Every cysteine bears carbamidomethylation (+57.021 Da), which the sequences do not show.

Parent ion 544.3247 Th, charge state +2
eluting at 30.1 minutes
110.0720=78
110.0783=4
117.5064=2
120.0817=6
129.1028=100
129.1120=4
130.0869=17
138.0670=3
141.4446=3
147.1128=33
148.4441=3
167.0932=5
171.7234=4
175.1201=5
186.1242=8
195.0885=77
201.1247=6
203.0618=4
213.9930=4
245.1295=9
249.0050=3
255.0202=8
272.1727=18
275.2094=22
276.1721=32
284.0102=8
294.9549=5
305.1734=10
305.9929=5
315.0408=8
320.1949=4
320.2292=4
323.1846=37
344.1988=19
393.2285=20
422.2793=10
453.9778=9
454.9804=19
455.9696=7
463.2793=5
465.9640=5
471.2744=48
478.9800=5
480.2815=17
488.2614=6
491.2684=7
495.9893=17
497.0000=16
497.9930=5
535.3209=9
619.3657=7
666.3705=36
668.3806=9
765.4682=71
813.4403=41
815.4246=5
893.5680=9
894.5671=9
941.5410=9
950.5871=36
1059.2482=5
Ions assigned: [(147.1128, "y1+"), (275.2094, "y2+"), (422.2793, "y3+"), (765.4682, "y6+"), (893.5680, "y7+"), (950.5871, "y8+"), (195.0885, "b2+"), (323.1846, "b3+"), (666.3705, "b6+"), (813.4403, "b7+"), (941.5410, "b8+"), (471.2744, "b8++"), (129.1028, "y1-H2O+"), (130.0869, "y1-NH3+"), (305.1734, "b3-H2O+"), (167.0932, "a2+"), (535.3209, "precursor-H2O++"), (186.1242, "int GK"), (245.1295, "int PF"), (276.1721, "int FK"), (344.1988, "int PFV"), (491.2684, "int PFVF"), (619.3657, "int PFVFK"), (110.0720, "Imm-H"), (120.0817, "Imm-F"), (894.5671, "y7+ isotope")]
Leading candidate: HGKPFVFKK
Estimated confidence: 0.99
PTMs: none
Calculated mass: 1086.6338 Da
Precursor mass error: +0.9 ppm
Cleavages seen: 6 of 8
Measured neutral mass: 1086.635 Da

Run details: Organism(s): Homo sapiens. Digestion: trypsin. Fragmented using HCD.